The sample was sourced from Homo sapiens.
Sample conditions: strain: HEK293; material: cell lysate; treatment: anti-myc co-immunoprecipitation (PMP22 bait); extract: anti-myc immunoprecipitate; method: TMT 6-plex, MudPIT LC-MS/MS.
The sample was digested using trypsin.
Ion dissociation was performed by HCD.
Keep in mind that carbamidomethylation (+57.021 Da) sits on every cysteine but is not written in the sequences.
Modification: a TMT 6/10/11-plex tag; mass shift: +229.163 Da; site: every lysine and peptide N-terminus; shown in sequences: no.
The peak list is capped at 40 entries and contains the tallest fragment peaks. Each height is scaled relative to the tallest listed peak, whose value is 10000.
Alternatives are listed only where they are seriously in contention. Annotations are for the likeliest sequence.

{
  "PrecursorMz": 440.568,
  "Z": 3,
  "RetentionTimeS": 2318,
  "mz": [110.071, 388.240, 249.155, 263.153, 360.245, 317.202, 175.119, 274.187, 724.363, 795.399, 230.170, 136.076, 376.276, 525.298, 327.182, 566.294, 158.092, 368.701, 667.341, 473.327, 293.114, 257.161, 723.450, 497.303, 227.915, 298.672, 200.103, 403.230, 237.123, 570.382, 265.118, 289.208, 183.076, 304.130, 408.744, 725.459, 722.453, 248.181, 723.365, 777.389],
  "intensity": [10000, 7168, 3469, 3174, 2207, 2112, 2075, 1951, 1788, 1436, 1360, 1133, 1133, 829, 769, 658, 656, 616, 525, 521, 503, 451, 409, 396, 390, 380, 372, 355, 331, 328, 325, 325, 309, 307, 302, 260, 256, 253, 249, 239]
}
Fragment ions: y1 +R at 175.119, y2 +V at 274.187, y3 +E at 403.230, y4 +Y at 566.294, y5 +T at 667.341, y6 +G at 724.363, y7 +A at 795.399, b1 +S at 317.202, b2 +A at 388.240, b3 +H at 525.298, b3++ at 263.153, b4++ +A at 298.672, b5++ +G at 327.182, y1-NH3 at 158.092, y2-NH3 at 257.161, y7-H2O at 777.389, b6-H2O++ at 368.701, a1 at 289.208, a2 at 360.245, a3 at 497.303, int TY-CO at 237.123, int TY at 265.118, int YE at 293.114, H immonium at 110.071, Y immonium at 136.076, whole tag at 230.170
Interpretation: SAHAGTYEVR (prob. 99%)
Modifications: only the fixed ones; Molecular formula: C54[13C]4H91N16[15N]O18; Cleavages seen: 9 of 9; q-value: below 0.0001; Protein: Translocon-associated protein subunit delta (SSR4, P51571); Species: Homo sapiens; Stretches of unproven order: none